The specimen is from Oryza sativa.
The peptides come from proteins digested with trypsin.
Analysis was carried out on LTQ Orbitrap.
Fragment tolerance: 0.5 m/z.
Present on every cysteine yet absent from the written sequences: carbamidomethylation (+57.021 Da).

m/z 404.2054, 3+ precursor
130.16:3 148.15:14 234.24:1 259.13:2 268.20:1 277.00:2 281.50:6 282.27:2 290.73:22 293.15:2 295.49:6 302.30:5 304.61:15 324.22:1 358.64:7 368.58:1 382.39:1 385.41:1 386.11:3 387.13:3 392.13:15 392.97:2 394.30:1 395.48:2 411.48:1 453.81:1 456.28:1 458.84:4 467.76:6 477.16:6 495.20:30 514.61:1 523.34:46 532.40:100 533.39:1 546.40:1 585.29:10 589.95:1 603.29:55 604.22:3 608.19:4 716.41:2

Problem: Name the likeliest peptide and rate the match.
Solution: EHDILGRLEE [near certain, 99%]

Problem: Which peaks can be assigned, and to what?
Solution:
m/z 148.15: y1
m/z 603.29: y5
m/z 302.30: y5++
m/z 358.64: y6++
m/z 495.20: b4
m/z 608.19: b5
m/z 304.61: b5++
m/z 467.76: b8++
m/z 532.40: b9++
m/z 585.29: y5-H2O
m/z 293.15: y5-H2O++
m/z 477.16: b4-H2O
m/z 458.84: b8-H2O++
m/z 523.34: b9-H2O++
m/z 604.22: y5 M+1

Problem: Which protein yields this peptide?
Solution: Uncharacterized protein (OsJ_10958, B9F8K4), residues 127 to 136 (other genes whose proteins hold it: 2).

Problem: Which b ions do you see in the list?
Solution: b4, b5, b8 and b9.

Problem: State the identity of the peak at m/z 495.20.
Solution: For m/z 495.20, the assignment is b4: the first 4 residues (EHDI), charge 1+.